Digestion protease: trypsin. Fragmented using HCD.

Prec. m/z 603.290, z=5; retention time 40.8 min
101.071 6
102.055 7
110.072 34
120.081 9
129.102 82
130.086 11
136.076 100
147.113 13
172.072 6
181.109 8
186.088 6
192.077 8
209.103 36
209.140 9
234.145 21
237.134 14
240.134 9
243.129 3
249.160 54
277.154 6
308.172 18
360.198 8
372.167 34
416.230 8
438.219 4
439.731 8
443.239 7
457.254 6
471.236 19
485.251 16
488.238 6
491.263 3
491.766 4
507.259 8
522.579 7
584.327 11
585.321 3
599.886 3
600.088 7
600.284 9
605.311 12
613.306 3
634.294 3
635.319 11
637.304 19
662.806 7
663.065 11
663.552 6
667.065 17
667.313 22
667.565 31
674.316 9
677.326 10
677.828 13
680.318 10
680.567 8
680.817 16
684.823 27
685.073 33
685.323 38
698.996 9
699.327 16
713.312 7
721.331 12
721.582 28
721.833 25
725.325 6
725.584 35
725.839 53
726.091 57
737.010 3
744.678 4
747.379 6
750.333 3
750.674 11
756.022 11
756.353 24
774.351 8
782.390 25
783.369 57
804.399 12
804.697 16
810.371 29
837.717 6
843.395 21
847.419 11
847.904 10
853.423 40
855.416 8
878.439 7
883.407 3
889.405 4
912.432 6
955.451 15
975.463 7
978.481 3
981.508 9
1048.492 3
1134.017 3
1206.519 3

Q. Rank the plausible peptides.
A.
  LYAHVYGNGQSEKPDENEKAFQC[Carbamidomethyl]LSK [very high]

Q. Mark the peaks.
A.
y1: 147.11
y2: 234.15
y4: 507.26
y5: 635.32
y6: 782.39
y7: 853.42
y8: 981.51
y8^2: 491.26
y11^2: 677.33
y13^2: 783.37
y13^3: 522.58
y14^2: 847.42
y16^2: 955.45
y16^3: 637.30
y18^3: 699.00
y19^3: 737.01
y20^3: 756.02
y21^3: 810.37
y22^3: 843.40
b2: 277.15
b4: 485.25
b4^2: 243.13
b5: 584.33
b6: 747.38
b7: 804.40
b9: 975.46
b9^2: 488.24
b23^3: 889.41
y1-H2O: 129.10
y1-NH3: 130.09
y12-H2O^2: 725.84
y13-H2O^2: 774.35
a2: 249.16
a4: 457.25
prec-NH3^5: 599.89
int(GN): 172.07
int(AH-CO): 181.11
int(GQ): 186.09
int(AH): 209.10
int(HV-CO): 209.14
int(HV): 237.13
int(AHV): 308.17
int(YAH): 372.17
int(YAHV): 471.24
int(PDENEK): 713.31
Q immonium: 101.07
E immonium: 102.06
H immonium: 110.07
F immonium: 120.08
Y immonium: 136.08
y8^2 13C: 491.77
prec-NH3^5 13C: 600.09
prec-NH3^5 13C2: 600.28
y11^2 13C: 677.83
y18^3 13C: 699.33
y20^3 13C: 756.35

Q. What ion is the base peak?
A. That's Y immonium at m/z 136.076, in other words the immonium ion of tyrosine.

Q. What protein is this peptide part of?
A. Tetratricopeptide repeat protein 27 (TTC27, Q6P3X3), residues 714 to 739.

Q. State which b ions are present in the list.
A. b2, b4, b5, b6, b7, b9 and b23.

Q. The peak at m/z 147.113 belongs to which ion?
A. Ion y1 is the peak at m/z 147.113: the last residue (K), charge 1+.